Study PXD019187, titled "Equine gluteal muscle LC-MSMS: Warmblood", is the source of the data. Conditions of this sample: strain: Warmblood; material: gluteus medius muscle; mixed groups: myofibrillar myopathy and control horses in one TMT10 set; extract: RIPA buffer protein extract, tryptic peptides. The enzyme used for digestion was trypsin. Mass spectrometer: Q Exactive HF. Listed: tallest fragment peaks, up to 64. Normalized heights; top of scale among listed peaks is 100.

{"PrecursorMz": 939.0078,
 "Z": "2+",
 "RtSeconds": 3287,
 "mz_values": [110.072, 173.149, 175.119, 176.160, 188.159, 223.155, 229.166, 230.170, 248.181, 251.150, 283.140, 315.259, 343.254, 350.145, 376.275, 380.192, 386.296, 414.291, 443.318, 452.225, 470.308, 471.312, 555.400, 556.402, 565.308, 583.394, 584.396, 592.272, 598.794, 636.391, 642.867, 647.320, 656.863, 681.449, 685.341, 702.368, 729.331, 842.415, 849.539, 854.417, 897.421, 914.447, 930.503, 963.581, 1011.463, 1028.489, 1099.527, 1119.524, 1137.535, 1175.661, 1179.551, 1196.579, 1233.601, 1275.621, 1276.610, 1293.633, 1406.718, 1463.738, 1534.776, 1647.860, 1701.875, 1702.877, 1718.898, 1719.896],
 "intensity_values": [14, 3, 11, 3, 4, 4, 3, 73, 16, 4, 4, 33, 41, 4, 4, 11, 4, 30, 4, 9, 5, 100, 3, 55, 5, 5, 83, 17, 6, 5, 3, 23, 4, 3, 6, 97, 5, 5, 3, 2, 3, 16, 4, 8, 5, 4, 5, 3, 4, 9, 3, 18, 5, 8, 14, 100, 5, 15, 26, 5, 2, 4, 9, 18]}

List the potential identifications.
[TMT6plex]-IAGLPPANPDHIGGYR
Probability correct: 0.99
Runners-up: n/a

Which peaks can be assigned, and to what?
110.072 [immonium H], 175.119 [y1], 223.155 [internal HI-CO], 230.170 [whole tag], 251.150 [internal HI], 283.140 [internal PAN], 315.259 [a1], 343.254 [b1], 350.145 [internal PDH], 380.192 [internal PPAN], 386.296 [a2], 414.291 [b2], 443.318 [a3], 452.225 [y4], 471.312 [b3], 556.402 [a4], 565.308 [y5], 584.396 [b4], 592.272 [internal PPANPD], 598.794 [y11(2+)], 647.320 [y12(2+)], 656.863 [b11(2+)], 681.449 [b5], 685.341 [y6-NH3], 702.368 [y6], 849.539 [b7], 897.421 [y8-NH3], 914.447 [y8], 930.503 [prec-NH3(2+)], 963.581 [b8], 1011.463 [y9-NH3], 1028.489 [y9], 1099.527 [y10], 1175.661 [b10], 1179.551 [y11-NH3], 1196.579 [y11], 1275.621 [y12-H2O], 1276.610 [y12-NH3], 1293.633 [y12], 1406.718 [y13], 1463.738 [y14], 1534.776 [y15]